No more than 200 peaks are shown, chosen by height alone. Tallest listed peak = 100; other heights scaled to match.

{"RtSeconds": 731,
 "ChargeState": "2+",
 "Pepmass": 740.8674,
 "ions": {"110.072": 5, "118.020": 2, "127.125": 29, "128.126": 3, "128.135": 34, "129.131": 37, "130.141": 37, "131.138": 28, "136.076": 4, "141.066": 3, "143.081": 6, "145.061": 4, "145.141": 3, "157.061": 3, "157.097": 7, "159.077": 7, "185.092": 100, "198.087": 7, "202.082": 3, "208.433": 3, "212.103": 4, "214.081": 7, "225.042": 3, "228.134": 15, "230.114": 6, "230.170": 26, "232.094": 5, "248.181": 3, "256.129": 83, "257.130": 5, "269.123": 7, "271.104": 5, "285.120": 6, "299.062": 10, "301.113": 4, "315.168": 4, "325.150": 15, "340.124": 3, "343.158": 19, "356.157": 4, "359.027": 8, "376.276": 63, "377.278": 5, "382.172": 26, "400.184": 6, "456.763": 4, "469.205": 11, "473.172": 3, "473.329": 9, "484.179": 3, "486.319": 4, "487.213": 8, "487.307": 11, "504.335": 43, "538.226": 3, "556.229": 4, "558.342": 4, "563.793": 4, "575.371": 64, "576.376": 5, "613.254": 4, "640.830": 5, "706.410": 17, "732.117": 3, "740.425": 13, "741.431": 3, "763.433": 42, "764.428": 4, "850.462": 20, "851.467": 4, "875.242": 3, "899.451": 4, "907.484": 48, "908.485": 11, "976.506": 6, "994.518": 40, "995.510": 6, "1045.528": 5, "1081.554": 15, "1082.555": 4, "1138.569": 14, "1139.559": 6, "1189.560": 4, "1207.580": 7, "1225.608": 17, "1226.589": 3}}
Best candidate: [Acetyl]-AAASGSSGSGMAQK[TMT6plex] (0.99)
Theoretical neutral mass: 1479.7190 Da; Precursor error: +0.8 ppm; Intensity explained: 86%; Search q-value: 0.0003
Identified fragments: b2+ (185.092) | b3+ (256.129) | y3+ (575.371) | y1+ (376.276) | y7+ (907.484) | y2+ (504.335) | y5+ (763.433) | y8+ (994.518) | reporter (129.131) | reporter (130.141) | reporter (128.135) | reporter (127.125) | reporter (131.138) | b5-H2O+ (382.172) | cleaved tag (230.170) | y6+ (850.462) | b4+ (343.158) | y11+ (1225.608) | y4+ (706.410) | y9+ (1081.554) | a3+ (228.134) | b4-H2O+ (325.150) | y10+ (1138.569) | y2-NH3+ (487.307) | y7+ 13C (908.485) | b6-H2O+ (469.205) | b6+ (487.213) | internal SGS-H2O (214.081) | a2+ (157.097) | internal AS (159.077) | y11-H2O+ (1207.580) | internal AA (143.081) | internal AAS (230.114) | b5+ (400.184) | y8-H2O+ (976.506) | y3+ 13C (576.376) | internal SGS (232.094) | b3+ 13C (257.130) | y1+ 13C (377.278) | b7-H2O+ (556.229) | internal SG (145.061) | b8-H2O+ (613.254) | y9+ 13C (1082.555) | y3-NH3+ (558.342) | a4+ (315.168) | internal AAS-H2O (212.103) | y6+ 13C (851.467) | internal GSG (202.082) | reporter (128.126) | internal AS-H2O (141.066)

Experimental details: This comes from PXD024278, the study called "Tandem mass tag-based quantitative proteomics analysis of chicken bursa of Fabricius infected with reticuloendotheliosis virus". Taxon: Gallus gallus. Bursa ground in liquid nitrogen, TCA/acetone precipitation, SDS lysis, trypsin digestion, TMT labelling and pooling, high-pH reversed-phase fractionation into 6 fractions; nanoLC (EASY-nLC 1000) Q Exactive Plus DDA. Conditions of this sample: strain: specific-pathogen-free chicken; material: bursa of Fabricius; fraction: 8. Enzymatic digestion was performed using trypsin. Instrument: Q Exactive Plus, HCD.